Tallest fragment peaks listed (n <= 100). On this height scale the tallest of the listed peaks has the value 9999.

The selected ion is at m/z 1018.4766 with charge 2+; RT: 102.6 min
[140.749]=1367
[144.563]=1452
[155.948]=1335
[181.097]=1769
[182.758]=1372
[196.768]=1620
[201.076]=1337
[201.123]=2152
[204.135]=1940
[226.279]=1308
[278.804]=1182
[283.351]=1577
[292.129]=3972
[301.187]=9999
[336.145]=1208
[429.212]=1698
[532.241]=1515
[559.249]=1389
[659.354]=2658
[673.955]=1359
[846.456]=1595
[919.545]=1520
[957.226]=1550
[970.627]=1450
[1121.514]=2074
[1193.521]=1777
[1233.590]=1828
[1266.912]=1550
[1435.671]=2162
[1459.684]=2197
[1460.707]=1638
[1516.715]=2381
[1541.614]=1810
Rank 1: EVYQGPELDC[Carbamidomethyl]SVGGLMPGK (confidence 0.90)
Modified residues: carbamidomethylation on C10
Theoretical neutral mass: 2034.9391 Da
Error: -0.2 ppm
Explained intensity: 37%
Precursor neutral mass: 2034.939 Da
Stretches of unproven order: E1-Q4, P6-E7, L8-V12, G13-M16, G18-K19
Annotated peaks: 201.123 is a2+; 204.135 is y2+; 301.187 is y3+; 559.249 is b5-H2O+; 659.354 is y7+; 1233.590 is y12+; 1459.684 is y14+; 1516.715 is y15+

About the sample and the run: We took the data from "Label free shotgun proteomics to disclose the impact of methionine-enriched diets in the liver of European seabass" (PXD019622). Sample organism: Dicentrarchus labrax. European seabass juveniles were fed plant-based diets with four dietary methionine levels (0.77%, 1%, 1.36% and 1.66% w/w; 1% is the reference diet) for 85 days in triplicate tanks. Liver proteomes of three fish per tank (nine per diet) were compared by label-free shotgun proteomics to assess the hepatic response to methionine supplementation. Recorded for this sample: material: liver; time: 85 days of feeding. Proteolysis was carried out with trypsin. Instrument of acquisition: Q Exactive.